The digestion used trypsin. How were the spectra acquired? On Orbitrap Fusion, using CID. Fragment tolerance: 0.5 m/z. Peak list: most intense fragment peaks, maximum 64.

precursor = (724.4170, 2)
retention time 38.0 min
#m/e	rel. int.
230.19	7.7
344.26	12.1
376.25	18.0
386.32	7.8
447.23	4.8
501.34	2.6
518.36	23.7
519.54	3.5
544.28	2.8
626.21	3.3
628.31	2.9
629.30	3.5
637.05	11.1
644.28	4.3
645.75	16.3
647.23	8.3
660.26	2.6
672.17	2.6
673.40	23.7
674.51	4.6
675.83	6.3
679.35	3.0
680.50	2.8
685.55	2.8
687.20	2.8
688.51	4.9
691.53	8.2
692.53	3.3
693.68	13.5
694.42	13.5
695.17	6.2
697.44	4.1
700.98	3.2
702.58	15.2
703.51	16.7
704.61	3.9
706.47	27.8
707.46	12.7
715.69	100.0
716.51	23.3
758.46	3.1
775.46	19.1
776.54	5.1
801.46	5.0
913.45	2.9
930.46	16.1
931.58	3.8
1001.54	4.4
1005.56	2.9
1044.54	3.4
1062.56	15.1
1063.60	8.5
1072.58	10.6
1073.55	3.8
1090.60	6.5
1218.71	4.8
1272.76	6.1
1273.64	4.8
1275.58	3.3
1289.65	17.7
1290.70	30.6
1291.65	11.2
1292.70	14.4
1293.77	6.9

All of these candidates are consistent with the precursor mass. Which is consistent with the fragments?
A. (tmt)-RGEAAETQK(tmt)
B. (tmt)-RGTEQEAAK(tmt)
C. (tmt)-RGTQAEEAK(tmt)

B, i.e. (tmt)-RGTEQEAAK(tmt).

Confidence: almost certain
Ion assignments: 715.69 p-H2O(2+); 673.40 b4; 518.36 y3; 775.46 y5; 376.25 y1; 930.46 b6; 1062.56 y8; 1072.58 b8; 1063.60 y8+i; 386.32 b1; 776.54 y5+i; 801.46 b5; 447.23 y2; 674.51 b4+i; 1001.54 b7; 931.58 b6+i; 1073.55 b8+i; 519.54 y3+i; 629.30 y4-H2O; 758.46 y5-NH3; 913.45 b6-NH3; 1005.56 y7; 544.28 b3